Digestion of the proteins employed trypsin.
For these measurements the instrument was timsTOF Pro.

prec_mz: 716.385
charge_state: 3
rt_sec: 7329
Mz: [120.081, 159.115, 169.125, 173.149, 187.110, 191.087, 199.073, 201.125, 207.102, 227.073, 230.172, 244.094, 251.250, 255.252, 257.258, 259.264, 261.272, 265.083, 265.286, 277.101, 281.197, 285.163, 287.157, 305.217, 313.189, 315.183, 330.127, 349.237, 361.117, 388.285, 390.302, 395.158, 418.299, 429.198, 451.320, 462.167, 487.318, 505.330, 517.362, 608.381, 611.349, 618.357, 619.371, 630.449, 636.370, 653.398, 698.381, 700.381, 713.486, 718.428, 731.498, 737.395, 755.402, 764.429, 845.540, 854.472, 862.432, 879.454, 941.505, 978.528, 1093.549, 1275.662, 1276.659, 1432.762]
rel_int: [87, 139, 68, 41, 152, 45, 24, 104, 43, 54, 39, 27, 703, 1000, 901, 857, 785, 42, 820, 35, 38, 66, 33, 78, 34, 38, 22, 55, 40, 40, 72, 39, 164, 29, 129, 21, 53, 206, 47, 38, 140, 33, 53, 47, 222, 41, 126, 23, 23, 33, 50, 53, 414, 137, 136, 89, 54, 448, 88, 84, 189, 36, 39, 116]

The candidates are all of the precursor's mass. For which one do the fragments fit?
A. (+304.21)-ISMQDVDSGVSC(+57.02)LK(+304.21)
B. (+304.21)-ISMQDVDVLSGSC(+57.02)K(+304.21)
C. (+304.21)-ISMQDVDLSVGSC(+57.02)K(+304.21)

Option: C; peptide: (+304.21)-ISMQDVDLSVGSC(+57.02)K(+304.21).

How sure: secure
Annotation: 330.13: int. DVD, 390.30: a_1, 418.30: b_1, 451.32: y_1, 462.17: int. SMQD, 487.32: b_2-H2O, 505.33: b_2, 608.38: a_3, 611.35: y_2, 618.36: b_3-H2O, 636.37: b_3, 698.38: y_3, 737.40: y_4-H2O, 755.40: y_4, 764.43: b_4, 854.47: y_5, 862.43: b_5-NH3, 879.45: b_5, 941.51: y_6, 978.53: b_6, 1093.55: b_7, 1275.66: b_9-H2O, 1276.66: b_9-H2O isotope